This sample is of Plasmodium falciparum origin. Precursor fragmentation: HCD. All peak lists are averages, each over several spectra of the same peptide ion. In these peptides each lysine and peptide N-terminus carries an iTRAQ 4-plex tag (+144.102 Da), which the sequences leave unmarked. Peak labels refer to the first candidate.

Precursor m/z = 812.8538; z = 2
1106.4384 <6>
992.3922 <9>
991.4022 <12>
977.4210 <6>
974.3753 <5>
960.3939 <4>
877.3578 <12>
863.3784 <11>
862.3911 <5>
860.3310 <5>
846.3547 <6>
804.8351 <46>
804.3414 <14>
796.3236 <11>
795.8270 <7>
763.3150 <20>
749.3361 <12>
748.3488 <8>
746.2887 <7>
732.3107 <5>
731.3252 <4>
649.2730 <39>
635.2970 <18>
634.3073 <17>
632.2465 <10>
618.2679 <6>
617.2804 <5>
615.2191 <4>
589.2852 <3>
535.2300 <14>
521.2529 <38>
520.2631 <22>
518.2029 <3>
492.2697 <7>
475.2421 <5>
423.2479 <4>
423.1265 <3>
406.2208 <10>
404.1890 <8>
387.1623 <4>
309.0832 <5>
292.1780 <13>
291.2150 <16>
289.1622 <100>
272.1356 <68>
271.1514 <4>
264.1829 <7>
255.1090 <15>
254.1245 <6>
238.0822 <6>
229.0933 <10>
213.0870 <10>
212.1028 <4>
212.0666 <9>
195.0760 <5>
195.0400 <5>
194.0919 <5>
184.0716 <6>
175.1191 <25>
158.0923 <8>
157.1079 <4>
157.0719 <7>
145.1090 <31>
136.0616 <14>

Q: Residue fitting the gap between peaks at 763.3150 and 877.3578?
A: The gap equals 114.0428 and corresponds to asparagine (N), which has a residue mass of 114.0429.

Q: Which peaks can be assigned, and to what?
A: {"175.1191": "y(1)+ +R", "289.1622": "y(2)+ +N", "404.1890": "y(3)+ +D", "535.2300": "y(4)+ +M", "649.2730": "y(5)+ +N", "763.3150": "y(6)+ +N", "877.3578": "y(7)+ +N", "991.4022": "y(8)+ +N", "292.1780": "b(1)+ +F", "406.2208": "b(2)+ +N", "520.2631": "b(3)+ +N", "634.3073": "b(4)+ +N", "748.3488": "b(5)+ +N", "862.3911": "b(6)+ +N", "157.1079": "y(1)-H2O+", "158.0923": "y(1)-NH3+", "271.1514": "y(2)-H2O+", "272.1356": "y(2)-NH3+", "387.1623": "y(3)-NH3+", "518.2029": "y(4)-NH3+", "632.2465": "y(5)-NH3+", "746.2887": "y(6)-NH3+", "860.3310": "y(7)-NH3+", "974.3753": "y(8)-NH3+", "617.2804": "b(4)-NH3+", "731.3252": "b(5)-NH3+", "264.1829": "a(1)+", "492.2697": "a(3)+", "804.3414": "prec-NH3++", "229.0933": "internal-NN", "145.1090": "whole tag", "992.3922": "y(8)+ isotope"}

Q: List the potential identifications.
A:
  FNNNNNNNMDNR 99%

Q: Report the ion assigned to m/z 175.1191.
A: m/z 175.1191, ion y(1)+, the last residue (R), charge 1+.

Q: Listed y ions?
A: y1, y2, y3, y4, y5, y6, y7 and y8.

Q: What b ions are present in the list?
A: b1, b2, b3, b4, b5 and b6.